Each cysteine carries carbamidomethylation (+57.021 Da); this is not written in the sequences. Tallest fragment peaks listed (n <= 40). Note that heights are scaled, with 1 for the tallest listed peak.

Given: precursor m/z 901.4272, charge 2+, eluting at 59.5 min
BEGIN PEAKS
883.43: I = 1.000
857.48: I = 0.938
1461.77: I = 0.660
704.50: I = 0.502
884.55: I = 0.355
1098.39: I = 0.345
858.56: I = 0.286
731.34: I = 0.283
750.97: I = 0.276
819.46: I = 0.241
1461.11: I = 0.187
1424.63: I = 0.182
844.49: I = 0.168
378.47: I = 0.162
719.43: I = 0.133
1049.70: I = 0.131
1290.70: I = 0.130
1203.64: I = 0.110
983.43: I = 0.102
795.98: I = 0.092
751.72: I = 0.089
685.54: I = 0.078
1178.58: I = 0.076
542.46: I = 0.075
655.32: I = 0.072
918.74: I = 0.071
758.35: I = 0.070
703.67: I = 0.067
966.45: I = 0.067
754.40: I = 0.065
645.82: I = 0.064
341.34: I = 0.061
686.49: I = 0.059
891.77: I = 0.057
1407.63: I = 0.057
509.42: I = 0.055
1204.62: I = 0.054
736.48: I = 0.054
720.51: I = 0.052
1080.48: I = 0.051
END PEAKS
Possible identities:
1. NPEPWEMVDPTQPQK[+6.0201] (confidence 0.99)
Modified residues: a heavy SILAC label on K15
Formula: C73[13C]6H118N20O26S
Backbone bonds with an ion: 8 of 14
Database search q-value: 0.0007
Species: Mus musculus
Neutral mass: 1800.840 Da
Stretches of unproven order: P4-E6, P10-Q12, P13-K15
Peak labels:
BEGIN PEAKS
883.43: I = 1.000 = none
857.48: I = 0.938 = none
1461.77: I = 0.660 = y12
704.50: I = 0.502 = y6
884.55: I = 0.355 = none
1098.39: I = 0.345 = b9
858.56: I = 0.286 = none
731.34: I = 0.283 = y12^2+
750.97: I = 0.276 = none
819.46: I = 0.241 = y7
1461.11: I = 0.187 = none
1424.63: I = 0.182 = b12
844.49: I = 0.168 = y14^2+
378.47: I = 0.162 = y3
719.43: I = 0.133 = none
1049.70: I = 0.131 = y9
1290.70: I = 0.130 = none
1203.64: I = 0.110 = none
983.43: I = 0.102 = b8
795.98: I = 0.092 = y13^2+
751.72: I = 0.089 = none
685.54: I = 0.078 = none
1178.58: I = 0.076 = none
542.46: I = 0.075 = none
655.32: I = 0.072 = none
918.74: I = 0.071 = y8
758.35: I = 0.070 = none
703.67: I = 0.067 = none
966.45: I = 0.067 = b8-NH3
754.40: I = 0.065 = none
645.82: I = 0.064 = none
341.34: I = 0.061 = b3
686.49: I = 0.059 = none
891.77: I = 0.057 = none
1407.63: I = 0.057 = b12-NH3
509.42: I = 0.055 = none
1204.62: I = 0.054 = none
736.48: I = 0.054 = b6-NH3
720.51: I = 0.052 = none
1080.48: I = 0.051 = b9-H2O
END PEAKS

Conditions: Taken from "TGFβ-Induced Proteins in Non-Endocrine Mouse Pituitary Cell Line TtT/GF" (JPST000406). In terms of species, the sample is from Mus musculus. Sample details: strain: TtT/GF; material: cultured cells; silac mix: vehicle (light) and TGFβ (heavy); fraction: fraction 2. The sample was digested using trypsin. The mass spectrometer used for acquisition was LTQ Orbitrap. Fragments were measured at unit resolution, so match them within 0.5 m/z.